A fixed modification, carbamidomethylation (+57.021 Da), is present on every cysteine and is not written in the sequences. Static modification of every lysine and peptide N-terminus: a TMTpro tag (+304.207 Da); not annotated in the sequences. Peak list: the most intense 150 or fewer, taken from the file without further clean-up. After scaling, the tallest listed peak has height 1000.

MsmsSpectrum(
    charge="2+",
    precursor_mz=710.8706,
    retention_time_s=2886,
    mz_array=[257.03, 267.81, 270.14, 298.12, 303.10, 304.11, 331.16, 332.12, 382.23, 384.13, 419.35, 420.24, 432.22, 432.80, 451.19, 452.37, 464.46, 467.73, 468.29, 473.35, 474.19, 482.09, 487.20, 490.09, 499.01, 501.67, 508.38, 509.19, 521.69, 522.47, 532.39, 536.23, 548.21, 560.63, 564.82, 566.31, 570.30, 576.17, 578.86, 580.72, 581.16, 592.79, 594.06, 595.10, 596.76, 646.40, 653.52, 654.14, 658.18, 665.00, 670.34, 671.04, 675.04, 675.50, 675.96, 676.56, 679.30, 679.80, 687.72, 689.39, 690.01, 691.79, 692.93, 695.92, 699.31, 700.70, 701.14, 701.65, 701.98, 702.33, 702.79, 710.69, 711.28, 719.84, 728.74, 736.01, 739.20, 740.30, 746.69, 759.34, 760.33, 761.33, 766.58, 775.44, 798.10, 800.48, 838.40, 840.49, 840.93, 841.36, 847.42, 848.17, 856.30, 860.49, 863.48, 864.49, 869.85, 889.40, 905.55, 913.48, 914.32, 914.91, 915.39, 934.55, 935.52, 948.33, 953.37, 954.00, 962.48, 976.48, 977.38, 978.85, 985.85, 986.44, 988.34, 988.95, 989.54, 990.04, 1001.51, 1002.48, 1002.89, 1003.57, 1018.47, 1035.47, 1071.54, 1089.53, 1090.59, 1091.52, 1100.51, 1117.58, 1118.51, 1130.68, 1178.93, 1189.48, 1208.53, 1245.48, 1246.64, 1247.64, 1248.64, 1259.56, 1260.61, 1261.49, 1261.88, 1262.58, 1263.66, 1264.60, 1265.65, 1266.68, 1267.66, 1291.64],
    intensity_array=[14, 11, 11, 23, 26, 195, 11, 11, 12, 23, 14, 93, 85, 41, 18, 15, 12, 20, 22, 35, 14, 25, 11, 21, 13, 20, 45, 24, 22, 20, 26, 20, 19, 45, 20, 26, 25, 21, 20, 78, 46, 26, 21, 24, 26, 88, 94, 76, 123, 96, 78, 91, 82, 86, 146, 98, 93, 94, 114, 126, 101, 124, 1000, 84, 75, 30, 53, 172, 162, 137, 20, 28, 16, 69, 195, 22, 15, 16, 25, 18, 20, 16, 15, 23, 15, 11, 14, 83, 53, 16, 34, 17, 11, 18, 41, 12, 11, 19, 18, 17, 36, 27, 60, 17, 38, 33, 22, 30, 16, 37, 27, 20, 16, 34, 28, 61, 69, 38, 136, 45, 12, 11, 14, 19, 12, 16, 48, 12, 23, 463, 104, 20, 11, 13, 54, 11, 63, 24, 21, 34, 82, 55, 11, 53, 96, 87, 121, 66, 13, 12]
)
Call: DQINNLDER
Certainty: 65%
Lower-ranked matches: DQINNIDER (30%)
Mass alone cannot separate the I and L versions.
Measured neutral mass: 1419.727 Da
Assignments for the first candidate:
m/z 304.11: y2
m/z 646.40: y5
m/z 1001.51: y8
m/z 420.24: b1
m/z 775.44: b4
m/z 1117.58: b7
m/z 1246.64: b8
m/z 1100.51: b7-NH3
m/z 701.98: parent-H2O++
m/z 1118.51: b7 M+1
m/z 1247.64: b8 M+1

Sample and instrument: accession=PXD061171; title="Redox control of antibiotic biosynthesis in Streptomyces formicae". The sample was sourced from Streptomyces formicae. Experimental condition: material: whole-cell biomass; medium: SFM agar; time: 5 days growth. Peptides were generated by digestion with trypsin. Instrument: Orbitrap Eclipse, CID. Fragment masses are of low resolution, good to about 0.5 m/z.